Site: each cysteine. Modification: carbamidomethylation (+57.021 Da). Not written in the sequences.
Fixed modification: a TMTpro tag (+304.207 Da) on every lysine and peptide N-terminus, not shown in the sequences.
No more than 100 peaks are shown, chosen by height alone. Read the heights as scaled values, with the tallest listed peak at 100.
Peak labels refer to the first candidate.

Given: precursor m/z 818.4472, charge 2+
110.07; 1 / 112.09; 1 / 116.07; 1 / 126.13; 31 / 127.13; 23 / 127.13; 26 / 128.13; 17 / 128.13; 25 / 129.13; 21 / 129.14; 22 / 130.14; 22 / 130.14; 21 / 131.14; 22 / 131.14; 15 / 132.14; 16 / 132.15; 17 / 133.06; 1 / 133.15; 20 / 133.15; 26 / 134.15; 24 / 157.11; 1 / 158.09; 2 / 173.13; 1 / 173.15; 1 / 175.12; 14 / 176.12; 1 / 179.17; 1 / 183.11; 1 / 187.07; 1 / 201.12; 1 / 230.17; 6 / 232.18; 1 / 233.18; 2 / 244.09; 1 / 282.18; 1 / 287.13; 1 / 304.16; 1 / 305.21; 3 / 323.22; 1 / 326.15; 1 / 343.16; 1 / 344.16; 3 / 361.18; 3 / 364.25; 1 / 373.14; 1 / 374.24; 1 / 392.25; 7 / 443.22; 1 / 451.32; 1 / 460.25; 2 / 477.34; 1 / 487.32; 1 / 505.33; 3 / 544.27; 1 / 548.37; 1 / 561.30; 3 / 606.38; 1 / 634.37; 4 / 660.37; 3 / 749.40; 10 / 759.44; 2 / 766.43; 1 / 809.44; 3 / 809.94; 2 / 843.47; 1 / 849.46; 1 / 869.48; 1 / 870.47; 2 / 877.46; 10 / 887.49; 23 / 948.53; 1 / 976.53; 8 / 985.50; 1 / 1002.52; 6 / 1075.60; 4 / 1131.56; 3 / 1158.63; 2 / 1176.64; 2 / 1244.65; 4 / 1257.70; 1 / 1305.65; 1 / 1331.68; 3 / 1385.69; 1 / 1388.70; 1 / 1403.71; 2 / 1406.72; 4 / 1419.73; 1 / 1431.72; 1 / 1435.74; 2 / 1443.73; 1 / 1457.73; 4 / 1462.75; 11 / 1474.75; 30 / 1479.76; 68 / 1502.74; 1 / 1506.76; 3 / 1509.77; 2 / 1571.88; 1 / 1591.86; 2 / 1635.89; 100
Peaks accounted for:
ion	m/z
y1 +R	175.12
y2 +E	304.16
y3 +G	361.18
y4 +V	460.25
y5 +T	561.30
y6 +V	660.37
y7 +V	759.44
y8 +Q	887.49
y9 +D	1002.52
y10 +E	1131.56
y11 +L	1244.65
b1 +S	392.25
b2 +L	505.33
b3 +E	634.37
b4 +D	749.40
b5 +Q	877.46
b6 +V	976.53
b7 +V	1075.60
b8 +T	1176.64
y1-18	157.11
y1-17	158.09
y2-17	287.13
y3-17	344.16
y4-17	443.22
y5-17	544.27
y8-18	869.48
y8-17	870.47
y9-17	985.50
b2-18	487.32
b8-18	1158.63
b9-18	1257.70
a1	364.25
a2	477.34
a3	606.38
a5	849.46
a6	948.53
p-18^2	809.44
p	1635.89
int(DQV)	343.16
int(EDQ)	373.14
immonium R-17	112.09
whole tag	305.21
tag reporter	126.13
tag reporter	127.13
tag reporter	127.13
tag reporter	128.13
tag reporter	128.13
tag reporter	129.13
tag reporter	129.14
tag reporter	130.14
tag reporter	130.14
tag reporter	131.14
tag reporter	131.14
tag reporter	132.14
tag reporter	132.15
tag reporter	133.15
tag reporter	133.15
tag reporter	134.15
y1 13C	176.12
p-18^2 13C	809.94
Candidate peptides:
1) SLEDQVVTVGER: almost certain, 99%
PTMs: only the fixed ones; Formula: C63[13C]7H119N17[15N]2O25; Mass error: -0.1 ppm; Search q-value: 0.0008; From protein: Myosin-binding protein C, cardiac-type-like (LOC103067958, A0A9F2R9T7); Protein positions: 467-478; Neutral mass: 1634.880 Da; Specificity: one end was not made by the enzyme; Order taken from the database: none

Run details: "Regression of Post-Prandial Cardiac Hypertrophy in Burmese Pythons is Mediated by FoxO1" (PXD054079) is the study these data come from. The sample is from Python bivittatus. Sample conditions: material: heart ventricle tissue; mixed: pooled feeding timepoints (TMT multiplex). Protease: trypsin. MS instrument: Q Exactive HF-X. Where isotope peaks gave a fragment's charge, it was converted to its singly charged m/z.